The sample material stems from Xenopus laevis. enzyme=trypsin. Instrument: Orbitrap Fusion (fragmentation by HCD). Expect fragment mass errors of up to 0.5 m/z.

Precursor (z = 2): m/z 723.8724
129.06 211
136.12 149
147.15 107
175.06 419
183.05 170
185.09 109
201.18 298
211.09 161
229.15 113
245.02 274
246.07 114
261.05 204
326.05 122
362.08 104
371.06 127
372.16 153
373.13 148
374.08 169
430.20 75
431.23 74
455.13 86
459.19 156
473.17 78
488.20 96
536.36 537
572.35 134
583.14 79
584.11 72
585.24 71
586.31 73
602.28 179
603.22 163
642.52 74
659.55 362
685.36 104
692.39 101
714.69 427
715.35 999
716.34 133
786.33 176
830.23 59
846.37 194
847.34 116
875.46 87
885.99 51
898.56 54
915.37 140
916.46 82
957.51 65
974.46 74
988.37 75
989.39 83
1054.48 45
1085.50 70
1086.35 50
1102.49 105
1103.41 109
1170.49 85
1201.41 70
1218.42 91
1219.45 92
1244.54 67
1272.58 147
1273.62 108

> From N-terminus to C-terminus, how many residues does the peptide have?
A total of 12 residues.

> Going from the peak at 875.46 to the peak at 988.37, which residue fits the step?
The interval measures 112.91 and matches leucine or isoleucine (L/I), residue mass 113.08.

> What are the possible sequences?
EMDRETLINVAR
Chance of being right: 0.99

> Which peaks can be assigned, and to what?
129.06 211 ?
136.12 149 ?
147.15 107 ?
175.06 419 y1
183.05 170 ?
185.09 109 ?
201.18 298 ?
211.09 161 ?
229.15 113 y2-17
245.02 274 ?
246.07 114 y2
261.05 204 b2
326.05 122 ?
362.08 104 ?
371.06 127 ?
372.16 153 ?
373.13 148 ?
374.08 169 ?
430.20 75 ?
431.23 74 ?
455.13 86 ?
459.19 156 y4
473.17 78 ?
488.20 96 ?
536.36 537 y9^2
572.35 134 y5
583.14 79 ?
584.11 72 ?
585.24 71 ?
586.31 73 ?
602.28 179 ?
603.22 163 ?
642.52 74 ?
659.55 362 y11^2
685.36 104 y6
692.39 101 ?
714.69 427 precursor-18^2
715.35 999 ?
716.34 133 ?
786.33 176 y7
830.23 59 ?
846.37 194 ?
847.34 116 ?
875.46 87 b7
885.99 51 ?
898.56 54 y8-17
915.37 140 y8
916.46 82 y8 isotope
957.51 65 ?
974.46 74 ?
988.37 75 b8
989.39 83 ?
1054.48 45 y9-17
1085.50 70 b9-17
1086.35 50 b9-17 isotope
1102.49 105 b9
1103.41 109 ?
1170.49 85 ?
1201.41 70 b10
1218.42 91 ?
1219.45 92 ?
1244.54 67 a11
1272.58 147 b11
1273.62 108 b11 isotope

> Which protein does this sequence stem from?
Chaperonin containing TCP1 subunit 6A S homeolog (cct6a.S, Q6GMA6), residues 142 to 153 (other genes whose proteins hold it: 1).

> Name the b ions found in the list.
b2, b7, b8, b9, b10 and b11.

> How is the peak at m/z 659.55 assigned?
The identity of the m/z 659.55 peak is y11^2: the last 11 residues (MDRETLINVAR), charge 2+.